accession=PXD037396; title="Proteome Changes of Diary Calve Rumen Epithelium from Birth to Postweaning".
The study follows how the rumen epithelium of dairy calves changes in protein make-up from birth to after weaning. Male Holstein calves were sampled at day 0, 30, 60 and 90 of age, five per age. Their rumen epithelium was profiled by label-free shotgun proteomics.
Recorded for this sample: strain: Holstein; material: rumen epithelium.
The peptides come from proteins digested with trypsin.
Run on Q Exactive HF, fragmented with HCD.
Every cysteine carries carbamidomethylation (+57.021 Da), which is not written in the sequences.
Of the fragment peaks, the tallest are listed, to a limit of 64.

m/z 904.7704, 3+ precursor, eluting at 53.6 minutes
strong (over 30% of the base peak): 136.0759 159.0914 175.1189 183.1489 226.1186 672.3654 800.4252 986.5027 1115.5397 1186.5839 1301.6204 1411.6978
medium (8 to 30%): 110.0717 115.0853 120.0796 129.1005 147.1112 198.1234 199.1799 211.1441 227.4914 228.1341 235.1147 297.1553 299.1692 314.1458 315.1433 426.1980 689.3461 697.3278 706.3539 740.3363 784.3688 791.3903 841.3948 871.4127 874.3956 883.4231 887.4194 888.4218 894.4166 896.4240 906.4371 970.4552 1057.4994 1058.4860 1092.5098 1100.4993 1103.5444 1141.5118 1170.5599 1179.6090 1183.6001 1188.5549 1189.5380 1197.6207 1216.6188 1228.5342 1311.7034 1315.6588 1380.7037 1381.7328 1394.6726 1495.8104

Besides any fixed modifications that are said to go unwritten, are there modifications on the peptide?
Nope.

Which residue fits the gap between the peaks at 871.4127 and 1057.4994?
It works out to 186.0867, which fits tryptophan (W) (residue mass 186.0793).

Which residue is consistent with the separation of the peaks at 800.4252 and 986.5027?
Gap: 186.0775 | Match: tryptophan (W) | Residue mass: 186.0793

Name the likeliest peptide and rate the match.
DKLGDQDVWMLPQAEWQPGETLR
Confidence in the match: firm

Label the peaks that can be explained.
y1: 175.12
y6: 672.37
y7: 800.43
y8: 986.50
y9: 1115.54
y10: 1186.58
y12: 1411.70
y12++: 706.35
b8: 871.41
b9: 1057.50
b11: 1301.62
y12-NH3: 1394.67
b2-H2O: 226.12
int LP-CO: 183.15
int LP: 211.14
int PQA: 297.16
int WQ: 315.14
int PQAE: 426.20
int PQAEWQ: 740.34
Imm-W: 159.09

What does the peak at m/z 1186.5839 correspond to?
m/z 1186.5839 is due to y10, that is, the last 10 residues (AEWQPGETLR), charge 1+.

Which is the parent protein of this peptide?
Large ribosomal subunit protein mL46 (MRPL46, Q3SZ22), residues 161 to 183.

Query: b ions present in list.
b8, b9 and b11.